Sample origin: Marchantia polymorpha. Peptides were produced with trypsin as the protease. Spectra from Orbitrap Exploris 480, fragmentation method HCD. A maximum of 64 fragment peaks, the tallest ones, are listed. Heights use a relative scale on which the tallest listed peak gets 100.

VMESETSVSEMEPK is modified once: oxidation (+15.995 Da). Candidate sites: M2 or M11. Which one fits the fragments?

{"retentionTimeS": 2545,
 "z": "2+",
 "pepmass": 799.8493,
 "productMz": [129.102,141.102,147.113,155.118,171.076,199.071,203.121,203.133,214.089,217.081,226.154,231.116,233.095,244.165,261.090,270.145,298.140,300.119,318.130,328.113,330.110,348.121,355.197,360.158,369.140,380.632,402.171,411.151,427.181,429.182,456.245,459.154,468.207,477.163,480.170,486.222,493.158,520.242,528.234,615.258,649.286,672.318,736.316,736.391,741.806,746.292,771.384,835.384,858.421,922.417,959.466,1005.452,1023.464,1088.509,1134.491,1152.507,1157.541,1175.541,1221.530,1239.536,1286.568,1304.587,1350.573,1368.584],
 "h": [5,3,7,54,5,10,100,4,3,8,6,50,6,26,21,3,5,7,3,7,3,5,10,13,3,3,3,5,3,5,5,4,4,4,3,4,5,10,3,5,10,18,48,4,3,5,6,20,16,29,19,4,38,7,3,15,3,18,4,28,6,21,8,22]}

It is on M11, making the peptide VMESETSVSEM(+15.99)EPK. M11, not M2, is consistent with b2 at 231.116, y6 at 736.316 and y9 at 1023.464.

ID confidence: 99%
Fragment annotation: 203.121 a2, 231.116 b2, 736.316 y6, 1023.464 y9, 922.417 y8, 1239.536 y11, 244.165 y2, 1368.584 y12, 261.090 ME internal, 1304.587 y12-CH4SO, 835.384 y7, 959.466 y9-CH4SO, 1175.541 y11-CH4SO, 672.318 y6-CH4SO, 858.421 y8-CH4SO, 1152.507 y10, 360.158 b3, 199.071 ES-H2O internal, 355.197 y3-H2O, 520.242 y4, 649.286 y5, 217.081 ES internal, 1350.573 y12-H2O, 147.113 y1, 1088.509 y10-CH4SO, 300.119 SET-H2O internal, 771.384 y7-CH4SO, 226.154 y2-H2O, 233.095 ME-CO internal, 348.121 MES internal, 493.158 SEM(+15.99)E internal, 129.102 y1-H2O, 456.245 y4-CH4SO, 429.182 b4-H2O, 1005.452 y9-H2O, 1221.530 y11-H2O, 477.163 MESE internal, 741.806 y13-NH3^2, 1134.491 y10-H2O, 318.130 SET internal, 330.110 MES-H2O internal